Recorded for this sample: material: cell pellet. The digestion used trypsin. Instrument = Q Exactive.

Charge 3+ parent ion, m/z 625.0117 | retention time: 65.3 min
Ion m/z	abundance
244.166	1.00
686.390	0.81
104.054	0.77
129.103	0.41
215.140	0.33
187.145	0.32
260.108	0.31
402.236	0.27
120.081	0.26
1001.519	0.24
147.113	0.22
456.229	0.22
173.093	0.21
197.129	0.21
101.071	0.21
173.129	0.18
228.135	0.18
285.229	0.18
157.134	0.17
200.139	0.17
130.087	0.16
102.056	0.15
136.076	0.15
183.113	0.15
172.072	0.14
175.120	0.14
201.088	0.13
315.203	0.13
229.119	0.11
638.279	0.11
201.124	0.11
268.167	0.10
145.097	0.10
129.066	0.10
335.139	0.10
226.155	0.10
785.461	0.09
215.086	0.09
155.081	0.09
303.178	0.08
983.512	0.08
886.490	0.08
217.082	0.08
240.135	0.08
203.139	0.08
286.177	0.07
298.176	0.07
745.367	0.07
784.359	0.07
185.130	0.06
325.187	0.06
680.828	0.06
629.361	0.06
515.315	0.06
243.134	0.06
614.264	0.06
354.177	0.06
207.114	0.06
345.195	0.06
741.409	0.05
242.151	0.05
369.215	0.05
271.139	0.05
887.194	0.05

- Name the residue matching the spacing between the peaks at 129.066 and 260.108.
  A residue mass of 131.040, that of methionine (M), matches the observed gap of 131.042.

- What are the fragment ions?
  101.071  a2
104.054  imm(M)
129.066  b2
129.103  y1-H2O
130.087  y1-NH3
145.097  internal TA-CO
147.113  y1
155.081  internal TA-H2O
157.134  internal AI-CO
172.072  internal GN
173.093  internal TA
173.129  internal TV-CO
183.113  internal TV-H2O
185.130  internal AI
187.145  internal LT-CO
197.129  internal LT-H2O
200.139  internal NI-CO
201.124  internal TV
215.140  internal LT
217.082  internal DT
226.155  y2-H2O
228.135  internal NI
229.119  internal ID
244.166  y2
260.108  b3
268.167  internal ITA-H2O
271.139  internal VGN
286.177  internal ITA
298.176  y3-NH3
315.203  y3
369.215  internal ISAP
402.236  y4
456.229  b5-H2O
515.315  y5
629.361  y6
686.390  y7
741.409  b8-H2O
785.461  y8
886.490  y9
983.512  y10-H2O
1001.519  y10

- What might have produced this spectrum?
  AGMLTITAIDTVGNISAPK
Assignment confidence: 0.99

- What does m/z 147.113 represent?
  That's y1 at m/z 147.113, in other words the last residue (K), charge 1+.

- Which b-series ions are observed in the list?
  b2 and b3.